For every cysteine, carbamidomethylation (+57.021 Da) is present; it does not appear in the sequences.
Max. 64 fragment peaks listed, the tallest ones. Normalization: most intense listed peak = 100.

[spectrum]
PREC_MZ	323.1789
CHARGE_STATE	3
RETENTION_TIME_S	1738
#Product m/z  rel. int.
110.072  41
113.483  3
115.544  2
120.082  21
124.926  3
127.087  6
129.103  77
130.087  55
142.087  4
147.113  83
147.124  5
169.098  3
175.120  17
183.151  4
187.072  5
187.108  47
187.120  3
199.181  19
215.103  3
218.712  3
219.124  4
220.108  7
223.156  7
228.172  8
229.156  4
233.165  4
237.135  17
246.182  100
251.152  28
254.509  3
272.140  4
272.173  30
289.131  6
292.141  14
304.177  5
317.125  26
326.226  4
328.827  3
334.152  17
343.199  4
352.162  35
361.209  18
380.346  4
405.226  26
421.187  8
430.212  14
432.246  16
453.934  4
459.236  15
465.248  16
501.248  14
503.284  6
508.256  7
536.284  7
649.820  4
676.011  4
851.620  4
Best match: DVHLAAN[Deamidated]VK
Match confidence: near certain
Other contenders: none in contention
Elemental formula: C42H70N12O14 | Bond coverage: 7 of 8 | Protein: UDP-glucuronosyltransferase 3A2 (UGT3A2, Q3SY77) | Location: 339-347 | Organism: Homo sapiens | Residues the ladder does not order: D1-V2
Marked peaks:
110.072: imm. H
129.103: y1-H2O
130.087: y1-NH3
147.113: y1
187.072: internal AN[Deamidated]
187.108: a2
215.103: b2
223.156: internal HL-CO
228.172: y2-H2O
229.156: y2-NH3
237.135: internal VH
246.182: y2
251.152: internal HL
334.152: b3-H2O
343.199: y3-H2O
352.162: b3
361.209: y3
432.246: y4
465.248: b4
503.284: y5
536.284: b5

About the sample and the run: Source species: Homo sapiens. Proteolytic enzyme: trypsin. The experiment used HCD for fragmentation.